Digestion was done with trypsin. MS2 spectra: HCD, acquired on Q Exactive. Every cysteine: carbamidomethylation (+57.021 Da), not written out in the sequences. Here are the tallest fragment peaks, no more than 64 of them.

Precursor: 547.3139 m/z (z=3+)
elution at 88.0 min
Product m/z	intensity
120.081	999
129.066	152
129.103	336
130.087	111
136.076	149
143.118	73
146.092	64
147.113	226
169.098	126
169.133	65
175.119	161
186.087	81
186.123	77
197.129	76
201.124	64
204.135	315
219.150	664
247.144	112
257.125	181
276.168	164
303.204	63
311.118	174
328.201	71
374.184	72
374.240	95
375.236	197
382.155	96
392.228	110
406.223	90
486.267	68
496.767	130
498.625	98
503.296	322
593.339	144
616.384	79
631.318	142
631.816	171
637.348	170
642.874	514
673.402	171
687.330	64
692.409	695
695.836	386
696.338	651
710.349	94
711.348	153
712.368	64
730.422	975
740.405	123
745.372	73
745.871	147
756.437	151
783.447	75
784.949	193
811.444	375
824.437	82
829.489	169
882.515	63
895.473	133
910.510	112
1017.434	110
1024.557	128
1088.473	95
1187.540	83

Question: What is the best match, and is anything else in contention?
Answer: AGQVVREAVGGLQTVR
Confidence in the match: almost certain
Also possible: none close

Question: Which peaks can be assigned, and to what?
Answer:
175.119: y1
375.236: y3
503.296: y4
616.384: y5
673.402: y6
730.422: y7
829.489: y8
593.339: y11^2
642.874: y12^2
692.409: y13^2
756.437: y14^2
784.949: y15^2
129.066: b2
257.125: b3
740.405: b7
811.444: b8
406.223: b8^2
910.510: b9
1024.557: b11
486.267: y4-NH3
328.201: y6-H2O^2
882.515: y9-H2O
783.447: a8
186.087: internal-GQ
201.124: internal-TV

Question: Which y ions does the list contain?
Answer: y1, y3, y4, y5, y6, y7, y8, y11, y12, y13, y14 and y15.

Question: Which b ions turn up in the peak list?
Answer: b2, b3, b7, b8, b9 and b11.